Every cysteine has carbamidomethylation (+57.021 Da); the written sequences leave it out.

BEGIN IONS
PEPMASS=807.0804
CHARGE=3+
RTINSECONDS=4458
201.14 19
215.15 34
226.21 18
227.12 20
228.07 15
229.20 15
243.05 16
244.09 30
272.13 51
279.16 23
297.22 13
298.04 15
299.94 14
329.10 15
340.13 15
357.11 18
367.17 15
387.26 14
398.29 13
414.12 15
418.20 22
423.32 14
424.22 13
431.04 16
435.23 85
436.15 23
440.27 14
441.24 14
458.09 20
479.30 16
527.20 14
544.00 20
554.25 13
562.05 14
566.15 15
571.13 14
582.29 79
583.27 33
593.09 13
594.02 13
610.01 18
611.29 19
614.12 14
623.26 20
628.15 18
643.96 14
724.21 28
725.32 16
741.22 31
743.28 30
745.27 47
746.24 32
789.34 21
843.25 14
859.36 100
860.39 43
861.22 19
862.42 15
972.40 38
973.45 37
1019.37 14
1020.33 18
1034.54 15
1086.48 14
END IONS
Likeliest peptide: TLNELGIYDISDLLNYFPYR (confidence 99%)
Modified residues: none | Formula: C113H167N25O34 | Matched intensity: 39% | Cleavages seen: 10 of 19 | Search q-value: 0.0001 | Protein: ATP-dependent DNA helicase RecG (recG, O34942) | Location: 22-41 | Observed mass: 2418.219 Da
Fragment ions: 859.36 = y_6; 435.23 = y_3; 582.29 = y_4; 745.27 = y_5; 860.39 = y_6 13C; 972.40 = y_7; 215.15 = b_2; 583.27 = y_4 13C; 741.22 = b_7; 436.15 = y_3 13C; 458.09 = b_4; 329.10 = b_3; 1019.37 = b_9; 554.25 = b_5-NH3

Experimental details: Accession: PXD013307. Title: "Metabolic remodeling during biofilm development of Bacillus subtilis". Organism(s): Bacillus subtilis subsp. subtilis NCIB 3610 = ATCC 6051 = DSM 10. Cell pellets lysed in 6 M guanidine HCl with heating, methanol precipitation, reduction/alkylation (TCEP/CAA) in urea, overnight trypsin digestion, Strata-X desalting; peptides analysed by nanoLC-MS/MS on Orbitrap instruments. Sample details: strain: NCIB 3610; material: pellicle biofilm cells; time: 28 h. The enzyme used for digestion was trypsin. The technique used to fragment the peptides was HCD. The fragment scans are low resolution (about ±0.5 m/z).